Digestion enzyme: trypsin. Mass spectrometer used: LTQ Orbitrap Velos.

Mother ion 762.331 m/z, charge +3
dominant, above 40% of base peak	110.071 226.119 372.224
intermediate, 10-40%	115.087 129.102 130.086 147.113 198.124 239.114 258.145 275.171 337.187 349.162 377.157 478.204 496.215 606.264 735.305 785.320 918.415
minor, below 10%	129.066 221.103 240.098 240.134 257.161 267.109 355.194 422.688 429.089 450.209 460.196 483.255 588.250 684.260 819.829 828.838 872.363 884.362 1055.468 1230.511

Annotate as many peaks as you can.
immonium H = 110.071 | y3 = 372.224 | internal-PQ = 226.119 | b3 = 377.157 | b4 = 478.204 | y1-H2O = 129.102 | y2-NH3 = 258.145 | b6 = 735.305 | y1 = 147.113 | a3 = 349.162 | y1-NH3 = 130.086 | b5 = 606.264 | y2 = 275.171 | internal-HTQE = 496.215 | internal-HT = 239.114 | b13²⁺ = 785.320 | internal-PQ-CO = 198.124 | y8 = 918.415 | internal-EH = 267.109 | y2-H2O = 257.161 | b4-H2O = 460.196 | b7 = 872.363 | b5-H2O = 588.250 | internal-HT-H2O = 221.103 | b10 = 1230.511 | b14²⁺ = 828.838 | b14-H2O²⁺ = 819.829 | y4-H2O = 483.255 | a4 = 450.209 | b2 = 240.098 | y3-NH3 = 355.194 | y9 = 1055.468

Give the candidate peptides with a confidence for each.
(pyro)-QQHTQEHTQEHSDSQEPQK (prob. 99%)

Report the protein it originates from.
Peroxisome assembly protein 26 (Pex26, Q8BGI5), residues 200 to 218.

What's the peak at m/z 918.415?
That peak, m/z 918.415, is y8: the last 8 residues (SDSQEPQK), charge 1+.